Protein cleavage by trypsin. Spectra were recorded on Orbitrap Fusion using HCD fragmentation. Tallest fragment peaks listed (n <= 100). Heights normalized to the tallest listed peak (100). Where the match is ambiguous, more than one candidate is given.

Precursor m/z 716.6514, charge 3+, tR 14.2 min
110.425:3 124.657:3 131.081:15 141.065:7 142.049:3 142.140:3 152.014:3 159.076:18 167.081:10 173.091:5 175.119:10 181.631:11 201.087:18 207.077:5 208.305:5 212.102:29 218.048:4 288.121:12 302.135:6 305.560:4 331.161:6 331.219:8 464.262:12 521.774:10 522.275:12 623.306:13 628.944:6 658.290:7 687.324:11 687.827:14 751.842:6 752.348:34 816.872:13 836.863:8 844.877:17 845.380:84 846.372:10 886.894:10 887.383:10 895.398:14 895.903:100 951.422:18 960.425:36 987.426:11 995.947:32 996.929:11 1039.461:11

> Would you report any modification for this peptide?
No, none to report.

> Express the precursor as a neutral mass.
By the relation M = (m/z − 1.00728) × 3, M is 2146.932 Da.

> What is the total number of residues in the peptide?
Residue count: 19.

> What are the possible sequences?
ASAETGEEESDDQNKPERR
Est. probability: 99%
Competing matches: none in contention

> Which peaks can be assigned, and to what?
175.12 = y(1) +R | 331.22 = y(2) +R | 464.26 = y(7)²⁺ | 521.77 = y(8)²⁺ +D | 687.32 = y(11)²⁺ +ESD | 751.84 = y(12)²⁺ +E | 844.88 = y(14)²⁺ +GE | 895.40 = y(15)²⁺ +T | 159.08 = b(2) +AS | 987.43 = b(18)²⁺ | 886.89 = y(15)-NH3²⁺ | 141.07 = b(2)-H2O | 212.10 = b(3)-H2O | 131.08 = a(2) | 288.12 = internal SAE | 302.14 = internal AET | 522.28 = y(8)²⁺+i | 687.83 = y(11)²⁺+i

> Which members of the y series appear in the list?
y1, y2, y7, y8, y11, y12, y14 and y15.

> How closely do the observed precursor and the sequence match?
Error -1.8 ppm vs. calculated m/z 716.6527.

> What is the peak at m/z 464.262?
For m/z 464.262, the assignment is y(7)²⁺: the last 7 residues (QNKPERR), charge 2+.